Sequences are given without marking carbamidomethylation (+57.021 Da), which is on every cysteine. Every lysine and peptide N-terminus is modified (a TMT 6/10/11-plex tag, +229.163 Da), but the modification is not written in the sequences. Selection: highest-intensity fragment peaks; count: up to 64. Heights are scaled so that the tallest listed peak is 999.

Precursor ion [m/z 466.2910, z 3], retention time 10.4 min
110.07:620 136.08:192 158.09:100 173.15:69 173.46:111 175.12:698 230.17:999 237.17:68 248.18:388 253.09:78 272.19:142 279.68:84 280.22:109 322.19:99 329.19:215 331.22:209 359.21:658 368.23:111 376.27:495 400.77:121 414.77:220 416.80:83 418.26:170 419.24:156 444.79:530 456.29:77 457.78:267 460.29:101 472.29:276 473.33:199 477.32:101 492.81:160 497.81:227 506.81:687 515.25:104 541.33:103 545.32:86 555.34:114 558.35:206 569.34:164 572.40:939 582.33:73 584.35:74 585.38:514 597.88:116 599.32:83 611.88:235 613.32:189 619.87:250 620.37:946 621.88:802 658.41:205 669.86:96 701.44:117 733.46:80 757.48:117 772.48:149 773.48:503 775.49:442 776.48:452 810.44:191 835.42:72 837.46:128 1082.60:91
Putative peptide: KGPSPSPLR (99%)
Calculated monoisotopic mass: 1395.8604 Da | Source protein: Putative transport protein (CTHT_0049650, G0SBB7) | Residues: 10-18 | Protein's organism: Chaetomium thermophilum | Order not shown by the fragments: G2-S4, P5-S6
Fragment ions: 158.09 y1-NH3, 175.12 y1, 230.17 cleaved tag, 368.23 y3-NH3, 414.77 b4++, 460.29 parent-H2O+++, 497.81 b6-H2O++, 506.81 b6++, 555.34 b7++, 569.34 y5, 611.88 b8++, 810.44 y8

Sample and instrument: organism=Thermochaetoides thermophila. Enzyme used for proteolysis: trypsin. Fragment spectra were generated by HCD and measured on Q Exactive Plus.